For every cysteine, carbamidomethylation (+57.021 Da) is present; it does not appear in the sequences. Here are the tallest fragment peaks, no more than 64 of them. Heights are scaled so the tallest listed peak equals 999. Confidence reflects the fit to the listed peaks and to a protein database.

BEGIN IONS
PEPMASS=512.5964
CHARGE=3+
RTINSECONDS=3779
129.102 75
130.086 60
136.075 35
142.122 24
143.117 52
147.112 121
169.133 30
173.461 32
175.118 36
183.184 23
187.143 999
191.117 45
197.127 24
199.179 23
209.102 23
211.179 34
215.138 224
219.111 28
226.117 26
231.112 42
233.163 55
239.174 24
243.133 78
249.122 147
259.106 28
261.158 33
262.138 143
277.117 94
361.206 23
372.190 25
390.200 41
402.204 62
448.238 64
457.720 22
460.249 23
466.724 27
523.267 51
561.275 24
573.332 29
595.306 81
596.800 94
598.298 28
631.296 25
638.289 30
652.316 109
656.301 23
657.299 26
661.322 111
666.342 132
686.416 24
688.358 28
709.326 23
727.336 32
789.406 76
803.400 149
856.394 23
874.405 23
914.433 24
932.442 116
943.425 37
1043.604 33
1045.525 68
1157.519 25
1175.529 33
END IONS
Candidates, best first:
1. TLEFLEHAFSVDK (high, 99%)
Chemical formula: C71H106N16O22 | Mass error: +0.4 ppm | Cleavages seen: 11 of 12 | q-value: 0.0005 | Precursor neutral mass: 1534.767 Da | Cleavage: one end was not made by the enzyme | Residues whose order the peaks leave open: T1-L2
Assigned peaks: 187.143 [a(2)]; 215.138 [b(2)]; 803.400 [y(7)]; 249.122 [EF-CO internal]; 262.138 [y(2)]; 666.342 [y(6)]; 147.112 [y(1)]; 932.442 [y(8)]; 661.322 [y(11)²⁺]; 652.316 [y(11)-H2O²⁺]; 596.800 [y(10)²⁺]; 277.117 [EF internal]; 595.306 [y(5)]; 243.133 [LE internal]; 129.102 [y(1)-H2O]; 1045.525 [y(9)]; 448.238 [y(4)]; 402.204 [y(7)²⁺]; 130.086 [y(1)-NH3]; 233.163 [FL-CO internal]; 523.267 [y(9)²⁺]; 191.117 [AF-CO internal]; 390.200 [LEF internal]; 261.158 [FL internal]; 219.111 [AF internal]; 259.106 [EF-H2O internal]; 466.724 [y(8)²⁺]; 372.190 [LEF-H2O internal]; 197.127 [b(2)-H2O]; 914.433 [y(8)-H2O]; 361.206 [y(3)]; 209.102 [HA internal]; 457.720 [y(8)-H2O²⁺]

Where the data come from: Sample details: organism: mouse gut microbiome with Escherichia coli spike-in; material: feces peptides spiked with E. coli peptides; treatment: 13C-labeled E. coli peptide spike-in; dose: 50 atom% 13C. For digestion, trypsin was used. For these measurements the instrument was Orbitrap Fusion and fragmentation was done by HCD.